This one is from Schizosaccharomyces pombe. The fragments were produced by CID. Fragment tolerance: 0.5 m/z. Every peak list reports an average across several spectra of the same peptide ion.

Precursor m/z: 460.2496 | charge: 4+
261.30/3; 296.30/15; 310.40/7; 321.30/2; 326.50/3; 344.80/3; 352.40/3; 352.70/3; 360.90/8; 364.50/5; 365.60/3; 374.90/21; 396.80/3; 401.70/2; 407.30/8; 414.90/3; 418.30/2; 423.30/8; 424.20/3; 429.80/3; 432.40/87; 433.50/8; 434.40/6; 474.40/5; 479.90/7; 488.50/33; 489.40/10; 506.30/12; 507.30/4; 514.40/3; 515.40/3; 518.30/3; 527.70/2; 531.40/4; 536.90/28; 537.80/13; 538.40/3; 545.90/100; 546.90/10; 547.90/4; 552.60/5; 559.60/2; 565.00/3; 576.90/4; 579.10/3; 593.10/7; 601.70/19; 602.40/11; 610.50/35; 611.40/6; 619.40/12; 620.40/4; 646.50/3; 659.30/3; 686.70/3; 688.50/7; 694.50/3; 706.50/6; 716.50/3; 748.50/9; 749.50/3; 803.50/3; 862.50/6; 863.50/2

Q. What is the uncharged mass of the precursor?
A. A neutral mass of 1836.969 Da follows from (m/z − 1.00728) × 4.

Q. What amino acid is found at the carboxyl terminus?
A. Residue: lysine (K).

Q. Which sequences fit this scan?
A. FRSDLENIARTTLSSK
How sure: 0.99
Alternatives: nothing close

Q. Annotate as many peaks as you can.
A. y3 (321.30); b6++ (374.90); y8++ (432.40); b8++ (488.50); b4 (506.30); b4 isotope (507.30); y10-H2O++ (536.90); y10++ (545.90); b10++ or y11-H2O++ (601.70); y11++ (610.50); b5 (619.40); b5 isotope (620.40); b6 (748.50); b6 isotope (749.50); b7 (862.50)

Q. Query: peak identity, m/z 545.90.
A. The peak at m/z 545.90 comes from y10++, that is, the last 10 residues (NIARTTLSSK), charge 2+.